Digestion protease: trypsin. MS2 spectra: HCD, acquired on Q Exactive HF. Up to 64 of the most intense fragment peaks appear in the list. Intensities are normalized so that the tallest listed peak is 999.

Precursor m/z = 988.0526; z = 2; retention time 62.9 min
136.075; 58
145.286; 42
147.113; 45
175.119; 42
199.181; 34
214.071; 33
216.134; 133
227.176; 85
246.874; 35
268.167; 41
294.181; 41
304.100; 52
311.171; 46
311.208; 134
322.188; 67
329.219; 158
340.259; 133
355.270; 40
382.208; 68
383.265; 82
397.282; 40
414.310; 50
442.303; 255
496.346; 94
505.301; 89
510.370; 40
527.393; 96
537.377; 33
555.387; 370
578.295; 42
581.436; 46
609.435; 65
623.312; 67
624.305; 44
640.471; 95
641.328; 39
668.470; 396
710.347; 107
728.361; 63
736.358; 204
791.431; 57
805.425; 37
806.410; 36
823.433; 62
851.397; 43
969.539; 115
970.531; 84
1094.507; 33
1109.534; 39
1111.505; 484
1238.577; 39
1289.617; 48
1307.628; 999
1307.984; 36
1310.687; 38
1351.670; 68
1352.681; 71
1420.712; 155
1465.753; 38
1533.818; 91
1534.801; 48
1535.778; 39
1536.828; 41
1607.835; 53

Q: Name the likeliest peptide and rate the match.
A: SKIILIPVPYDGTSTWGK (very high, 99%)

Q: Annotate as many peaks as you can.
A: {"136.08": "imm Y", "147.11": "y1", "199.18": "internal-II-CO", "216.13": "b2", "227.18": "internal-II", "294.18": "internal-PVP", "311.21": "b3-H2O", "329.22": "b3", "340.26": "internal-IIL", "355.27": "internal-KII", "414.31": "a4", "442.30": "b4", "527.39": "a5", "537.38": "b5-H2O", "555.39": "b5", "578.30": "y5", "668.47": "b6", "736.36": "y7", "851.40": "y8", "1111.51": "y10", "1289.62": "y12-H2O", "1307.63": "y12", "1420.71": "y13"}